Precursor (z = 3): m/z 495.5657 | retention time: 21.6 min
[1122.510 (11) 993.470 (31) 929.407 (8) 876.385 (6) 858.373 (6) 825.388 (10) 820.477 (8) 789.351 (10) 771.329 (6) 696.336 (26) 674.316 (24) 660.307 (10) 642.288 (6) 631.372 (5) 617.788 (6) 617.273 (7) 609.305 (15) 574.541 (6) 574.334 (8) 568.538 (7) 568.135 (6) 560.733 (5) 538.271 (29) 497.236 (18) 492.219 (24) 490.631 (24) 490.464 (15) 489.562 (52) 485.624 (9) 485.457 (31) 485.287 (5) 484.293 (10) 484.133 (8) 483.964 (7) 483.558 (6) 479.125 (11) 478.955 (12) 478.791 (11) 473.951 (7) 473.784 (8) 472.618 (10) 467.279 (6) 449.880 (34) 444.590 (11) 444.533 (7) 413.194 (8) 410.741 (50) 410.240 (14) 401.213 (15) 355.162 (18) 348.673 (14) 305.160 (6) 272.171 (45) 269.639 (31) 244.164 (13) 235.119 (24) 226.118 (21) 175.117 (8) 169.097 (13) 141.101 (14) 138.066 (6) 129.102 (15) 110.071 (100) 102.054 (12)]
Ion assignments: 175.117: y1 +R | 272.171: y2 +P | 401.213: y3 +E | 538.271: y4 +H | 269.639: y4(2+) | 609.305: y5 +A | 305.160: y5(2+) | 696.336: y6 +S | 348.673: y6(2+) | 825.388: y7 +E | 413.194: y7(2+) | 993.470: y9 +PA | 497.236: y9(2+) | 1122.510: y10 +E | 674.316: y12(2+) +PQ | 449.880: y12(3+) | 235.119: b2 +HP | 492.219: b4 +QE | 660.307: b6 +PA | 789.351: b7 +E | 876.385: b8 +S | 617.273: y11-17(2+) | 858.373: b8-18 | 929.407: b9-18 | 489.562: prec-18(3+) | 141.101: PA-28 internal | 169.097: PA internal | 226.118: PQ internal | 355.162: PQE internal | 102.054: imm E | 110.071: imm H
Candidate: HPQEPAESAHEPR (prob. 0.99)
Modified residues: none
Elemental formula: C62H93N21O22
Monoisotopic mass: 1483.6804 Da
Mass error: -3.5 ppm
Share of listed intensity explained: 64%
Cleavages seen: 11 of 12
Taxon: Homo sapiens
Precursor neutral mass: 1483.675 Da
Residues whose order the peaks leave open: P5-A6

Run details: The specimen is from Homo sapiens. Ions fragmented via HCD.